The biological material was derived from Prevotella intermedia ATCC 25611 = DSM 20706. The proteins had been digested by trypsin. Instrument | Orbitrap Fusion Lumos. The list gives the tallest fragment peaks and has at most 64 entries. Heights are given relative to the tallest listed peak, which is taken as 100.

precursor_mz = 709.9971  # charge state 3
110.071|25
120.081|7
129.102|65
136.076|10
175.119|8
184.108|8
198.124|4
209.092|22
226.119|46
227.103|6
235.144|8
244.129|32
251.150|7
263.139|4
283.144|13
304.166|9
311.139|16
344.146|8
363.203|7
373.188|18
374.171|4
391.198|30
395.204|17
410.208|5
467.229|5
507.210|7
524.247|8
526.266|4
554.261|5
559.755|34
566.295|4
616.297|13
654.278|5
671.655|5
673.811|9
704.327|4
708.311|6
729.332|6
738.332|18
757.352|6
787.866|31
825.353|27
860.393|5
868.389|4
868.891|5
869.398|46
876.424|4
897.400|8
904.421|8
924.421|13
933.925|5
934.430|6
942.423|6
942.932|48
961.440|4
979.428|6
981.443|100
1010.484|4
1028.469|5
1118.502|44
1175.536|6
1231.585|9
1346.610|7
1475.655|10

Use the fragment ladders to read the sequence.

The precursor ion (m/z 709.9971, charge 3+) has a neutral mass of 2126.969 Da.

y ladder as read from the C-terminus, with water plus a proton (19.018) as the base:
y1 175.119: +156.101 = R
y3 395.204: +220.085 = a gap consistent with G + Y
y4 524.247: +129.043 = E
y6 825.353: +301.106 = a gap consistent with D + W
y7 924.421: +99.068 = V
y8 981.443: +57.022 = G
y9 1118.502: +137.059 = H
y10 1231.585: +113.083 = L/I
y11 1346.610: +115.025 = D
y12 1475.655: +129.045 = E
From the last y ion up to MH+: 652.32 = residues left unassigned

We read the b series from the N-terminus, starting from a proton (1.007):
b2 244.129: +243.122 = a gap consistent with D + K, or R + S
b3 391.198: +147.069 = F
b4 554.261: +163.063 = Y
b 897.400: +343.139 = residues left unassigned
b 1010.484: +113.084 = L/I

Across the two ladders, b 554.261 to the complement of y 1475.655: 99.07 = V

That gives [243.122 Da]FYVEDLHGV[301.106 Da]E[220.085 Da]R; these steps do not settle the rest. Leu and Ile weigh the same, so both are written L.

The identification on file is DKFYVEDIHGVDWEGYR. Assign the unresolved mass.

243.122: DK, 243.122 by calculation
301.106: DW, 301.106 by calculation
220.085: GY, 220.085 by calculation
Its calculated mass is 2126.970 Da, and the precursor gives 2126.969.

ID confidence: very high
Fragment ions: 981.443 y8; 942.932 y15^2+; 226.119 b2-H2O; 869.398 y14^2+; 1118.502 y9; 559.755 y9^2+; 244.129 b2; 787.866 y13^2+; 391.198 b3; 825.353 y6; 110.071 immonium H; 738.332 y12^2+; 373.188 b3-H2O; 395.204 y3; 311.139 internal FY; 616.297 y10^2+; 283.144 internal FY-CO; 924.421 y7; 1475.655 y12; 136.076 immonium Y; 1231.585 y10; 673.811 y11^2+; 175.119 y1; 235.144 internal YV-CO; 344.146 internal VED; 524.247 y4; 897.400 b7; 120.081 immonium F; 251.150 internal IH; 507.210 internal YVED; 1346.610 y11; 363.203 a3; 934.430 y15-H2O^2+ 13C; 729.332 y12-H2O^2+; 227.103 b2-NH3; 554.261 b4; 671.655 y16^3+; 860.393 y14-H2O^2+; 933.925 y15-H2O^2+; 410.208 internal FYV; 263.139 internal YV; 1010.484 b8; 704.327 p-NH3^3+; 374.171 b3-NH3; 526.266 a4